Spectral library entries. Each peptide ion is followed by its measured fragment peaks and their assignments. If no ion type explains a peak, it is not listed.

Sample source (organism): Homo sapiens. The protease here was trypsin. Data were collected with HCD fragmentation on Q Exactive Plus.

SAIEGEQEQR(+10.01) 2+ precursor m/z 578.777
(885.40; 100) (y7)
(756.35; 100) (y6)
(570.28; 35) (y4)
(131.08; 28) (a2)
(159.08; 27) (b2)
(998.49; 19) (y8)
(185.13; 18) (y1)
(272.16; 17) (b3)
(243.13; 17) (int(IE))
(867.38; 14) (y7-H2O)
(313.19; 14) (y2)
(215.14; 13) (int(IE-CO))
(699.33; 9) (y5)
Estimated confidence: 0.99